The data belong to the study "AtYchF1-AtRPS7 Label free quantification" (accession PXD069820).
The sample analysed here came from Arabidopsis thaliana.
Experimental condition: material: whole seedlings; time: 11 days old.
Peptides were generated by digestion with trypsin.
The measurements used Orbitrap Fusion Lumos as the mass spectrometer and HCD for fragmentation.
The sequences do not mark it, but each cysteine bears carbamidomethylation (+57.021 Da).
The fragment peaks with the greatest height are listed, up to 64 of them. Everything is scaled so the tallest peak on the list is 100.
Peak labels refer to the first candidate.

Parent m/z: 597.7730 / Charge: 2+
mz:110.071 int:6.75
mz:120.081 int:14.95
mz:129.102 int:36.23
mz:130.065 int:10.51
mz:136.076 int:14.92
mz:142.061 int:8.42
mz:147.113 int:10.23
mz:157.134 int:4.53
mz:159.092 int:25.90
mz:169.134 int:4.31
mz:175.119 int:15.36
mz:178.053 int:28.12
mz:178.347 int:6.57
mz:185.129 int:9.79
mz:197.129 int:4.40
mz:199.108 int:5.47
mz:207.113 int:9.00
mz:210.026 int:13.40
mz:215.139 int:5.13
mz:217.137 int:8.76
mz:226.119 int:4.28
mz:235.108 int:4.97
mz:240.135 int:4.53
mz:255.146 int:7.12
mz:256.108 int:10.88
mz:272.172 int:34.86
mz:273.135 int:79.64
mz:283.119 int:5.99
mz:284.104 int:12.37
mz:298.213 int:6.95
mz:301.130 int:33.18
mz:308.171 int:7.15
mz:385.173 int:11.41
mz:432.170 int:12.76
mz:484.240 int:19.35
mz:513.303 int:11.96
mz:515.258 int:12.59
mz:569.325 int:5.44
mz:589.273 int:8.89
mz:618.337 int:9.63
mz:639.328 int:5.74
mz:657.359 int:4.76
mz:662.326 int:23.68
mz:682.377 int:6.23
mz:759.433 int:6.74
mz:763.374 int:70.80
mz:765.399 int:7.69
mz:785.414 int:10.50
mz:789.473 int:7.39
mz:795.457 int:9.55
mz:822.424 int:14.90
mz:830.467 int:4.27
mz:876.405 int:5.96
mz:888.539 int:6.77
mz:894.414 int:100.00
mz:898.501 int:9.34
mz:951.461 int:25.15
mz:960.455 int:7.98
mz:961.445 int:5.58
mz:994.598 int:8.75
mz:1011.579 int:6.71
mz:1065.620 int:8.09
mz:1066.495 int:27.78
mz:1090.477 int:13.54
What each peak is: 175.119 -> y1+ +R, 272.172 -> y2+ +P, 515.258 -> y4+ +NE, 662.326 -> y5+ +F, 763.374 -> y6+ +T, 894.414 -> y7+ +M, 301.130 -> b2+ +NW, 432.170 -> b3+ +M, 255.146 -> y2-NH3+, 876.405 -> y7-H2O+, 283.119 -> b2-H2O+, 284.104 -> b2-NH3+, 273.135 -> a2+, 120.081 -> Imm-F, 159.092 -> Imm-W
Candidate: NWMTFNEPR (99%)
PTMs: none
Chemical formula: C53H75N15O15S
Precursor error: +2.2 ppm
Bonds covered: 6 of 8
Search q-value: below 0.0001
Observed mass: 1193.531 Da
Probable co-eluting peptide: IALLQQVEGPK [z=2] - 147.113 -> y1+, 185.129 -> b2+, 298.213 -> b3+, 657.359 -> y6+, 785.414 -> y7+, 898.501 -> y8+, 1011.579 -> y9+